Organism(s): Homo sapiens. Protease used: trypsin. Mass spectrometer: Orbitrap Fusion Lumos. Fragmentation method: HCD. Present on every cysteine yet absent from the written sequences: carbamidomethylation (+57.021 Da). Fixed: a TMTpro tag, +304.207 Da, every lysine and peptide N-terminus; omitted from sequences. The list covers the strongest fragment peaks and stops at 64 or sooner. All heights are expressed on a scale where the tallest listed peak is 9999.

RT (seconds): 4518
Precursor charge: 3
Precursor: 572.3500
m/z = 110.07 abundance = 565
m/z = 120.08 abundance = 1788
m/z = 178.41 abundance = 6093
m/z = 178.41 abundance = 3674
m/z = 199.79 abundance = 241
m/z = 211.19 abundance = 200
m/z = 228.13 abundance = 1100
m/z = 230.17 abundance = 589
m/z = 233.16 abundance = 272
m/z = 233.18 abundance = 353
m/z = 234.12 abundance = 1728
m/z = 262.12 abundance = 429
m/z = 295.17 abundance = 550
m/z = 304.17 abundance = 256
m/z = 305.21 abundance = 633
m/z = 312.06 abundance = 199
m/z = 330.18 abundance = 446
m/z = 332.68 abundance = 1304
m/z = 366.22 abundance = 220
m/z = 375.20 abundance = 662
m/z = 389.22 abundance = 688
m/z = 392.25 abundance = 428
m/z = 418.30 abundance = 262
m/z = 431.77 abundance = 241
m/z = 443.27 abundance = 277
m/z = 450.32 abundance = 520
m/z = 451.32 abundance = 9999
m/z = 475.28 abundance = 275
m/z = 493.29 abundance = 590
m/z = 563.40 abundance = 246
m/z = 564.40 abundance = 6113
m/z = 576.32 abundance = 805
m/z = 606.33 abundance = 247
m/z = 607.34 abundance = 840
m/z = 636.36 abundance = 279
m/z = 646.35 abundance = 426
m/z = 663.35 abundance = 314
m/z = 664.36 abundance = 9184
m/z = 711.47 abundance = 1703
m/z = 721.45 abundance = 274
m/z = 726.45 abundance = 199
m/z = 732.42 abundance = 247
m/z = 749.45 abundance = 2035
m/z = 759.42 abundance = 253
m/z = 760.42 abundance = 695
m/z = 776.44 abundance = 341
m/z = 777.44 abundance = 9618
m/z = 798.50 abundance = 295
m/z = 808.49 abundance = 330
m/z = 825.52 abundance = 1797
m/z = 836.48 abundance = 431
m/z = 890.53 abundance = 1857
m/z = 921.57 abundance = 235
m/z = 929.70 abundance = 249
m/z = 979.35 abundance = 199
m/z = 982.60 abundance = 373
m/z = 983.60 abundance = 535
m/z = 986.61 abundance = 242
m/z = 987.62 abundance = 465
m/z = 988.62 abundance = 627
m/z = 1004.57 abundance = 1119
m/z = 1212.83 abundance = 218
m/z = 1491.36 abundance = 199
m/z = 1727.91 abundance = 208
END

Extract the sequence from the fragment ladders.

For the precursor at m/z 572.3500 in charge state 3+, the neutral mass is 1714.028 Da.

y series from the C-terminal end, starting value H2O + H+ (19.018):
y1 451.32: +432.30 = K(+304.21)
y2 564.40: +113.08 = L/I
y3 711.47: +147.07 = F
y4 825.52: +114.05 = N
How far from the last y ion to MH+? 889.52 = a gap of unknown composition

b fragments, read from the N-terminus, starting with one proton (1.007):
b1 392.25: +391.24 = S with the terminal +304.21
b2 493.29: +101.04 = T
b3 607.34: +114.05 = N
b4 664.36: +57.02 = G
b5 777.44: +113.08 = L/I
b6 890.53: +113.09 = L/I
b7 1004.57: +114.04 = N
Last b ion to whole peptide (MH+, less water): 692.45 = a gap of unknown composition

Spectrum assigned to STNGLINFIK (calc. 1714.027 Da). Caveat: nothing in these steps tells L from I.

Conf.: 99%
Matched peaks:
451.32 y1
564.40 y2
711.47 y3
825.52 y4
392.25 b1
493.29 b2
607.34 b3
664.36 b4
777.44 b5
890.53 b6
1004.57 b7
808.49 y4-NH3
921.57 y5-NH3
475.28 b2-H2O
646.35 b4-H2O
759.42 b5-H2O
760.42 b5-NH3
636.36 a4
749.45 a5
228.13 int. IN
234.12 int. NF-CO
262.12 int. NF
375.20 int. INF
120.08 imm F
305.21 tag ion